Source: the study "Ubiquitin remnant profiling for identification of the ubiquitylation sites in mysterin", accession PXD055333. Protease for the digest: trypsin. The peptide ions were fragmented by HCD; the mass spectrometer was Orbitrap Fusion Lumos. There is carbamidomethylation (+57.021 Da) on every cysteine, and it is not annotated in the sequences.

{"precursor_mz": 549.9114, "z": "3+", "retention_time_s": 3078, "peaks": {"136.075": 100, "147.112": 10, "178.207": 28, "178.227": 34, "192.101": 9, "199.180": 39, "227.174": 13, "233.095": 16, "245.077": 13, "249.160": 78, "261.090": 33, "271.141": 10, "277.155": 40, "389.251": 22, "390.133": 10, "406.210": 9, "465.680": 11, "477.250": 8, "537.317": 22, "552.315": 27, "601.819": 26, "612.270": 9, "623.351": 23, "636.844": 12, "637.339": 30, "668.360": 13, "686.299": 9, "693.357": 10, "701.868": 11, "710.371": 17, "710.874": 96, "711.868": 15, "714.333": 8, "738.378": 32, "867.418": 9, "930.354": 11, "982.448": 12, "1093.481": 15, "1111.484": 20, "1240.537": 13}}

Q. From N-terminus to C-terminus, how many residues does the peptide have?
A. 12 amino acid residues.

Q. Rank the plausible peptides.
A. YLMEEDEDAYK[+114.0429]K
Confidence: high

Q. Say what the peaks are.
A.
  136.075 imm. Y
  249.160 a2
  277.155 b2
  261.090 internal ME
  738.378 y5
  552.315 y3
  623.351 y4
  389.251 y2
  1111.484 y8
  233.095 internal ME-CO
  1093.481 y8-H2O
  245.077 internal ED
  1240.537 y9
  982.448 y7
  147.112 y1
  390.133 internal MEE
  406.210 internal YK[+114.0429]
  867.418 y6
  477.250 internal AYK[+114.0429]

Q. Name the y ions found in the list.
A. y1, y2, y3, y4, y5, y6, y7, y8 and y9.

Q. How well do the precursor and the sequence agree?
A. Calculation gives m/z 549.9117, hence an error of -0.6 ppm.

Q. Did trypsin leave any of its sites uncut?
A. The peptide contains none.